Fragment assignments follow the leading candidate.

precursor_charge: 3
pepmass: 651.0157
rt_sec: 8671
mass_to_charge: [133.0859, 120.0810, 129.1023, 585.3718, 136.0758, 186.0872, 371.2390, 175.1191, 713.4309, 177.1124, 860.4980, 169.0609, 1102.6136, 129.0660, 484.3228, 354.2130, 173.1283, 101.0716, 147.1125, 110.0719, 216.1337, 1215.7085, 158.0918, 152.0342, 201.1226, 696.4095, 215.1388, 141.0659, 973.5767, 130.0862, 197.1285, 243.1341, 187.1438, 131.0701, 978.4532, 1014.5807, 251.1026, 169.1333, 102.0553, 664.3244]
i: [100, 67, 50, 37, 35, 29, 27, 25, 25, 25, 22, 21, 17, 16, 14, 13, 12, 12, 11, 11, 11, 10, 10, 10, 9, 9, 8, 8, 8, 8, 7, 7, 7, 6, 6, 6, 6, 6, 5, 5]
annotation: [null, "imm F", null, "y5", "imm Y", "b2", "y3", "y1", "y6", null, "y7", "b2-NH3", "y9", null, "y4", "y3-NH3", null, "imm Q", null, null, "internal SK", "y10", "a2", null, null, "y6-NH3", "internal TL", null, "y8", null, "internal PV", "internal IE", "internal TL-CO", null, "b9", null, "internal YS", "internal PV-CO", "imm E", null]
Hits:
1. GQGDYSKIEIFQTLPVR (secure, 99%)
Chemical formula: C88H139N23O27
Calculated monoisotopic mass: 1950.0211 Da
Mass error: +2.1 ppm
Intensity explained: 62%
From protein: Neural cell adhesion molecule 2 (NCAM2, O15394)
Residues: 576-592
Taxon: Homo sapiens
Precursor neutral mass: 1950.025 Da
Stretches of unproven order: G1-Q2, G3-K7, P15-V16

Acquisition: The sample was taken from Homo sapiens. Experimental condition: strain: ZR-75-1; material: cultured breast cancer cells; health: breast carcinoma cell line; method: label-free LC-MS/MS, Q Exactive. Proteolysis was carried out with trypsin. Acquired with HCD fragmentation.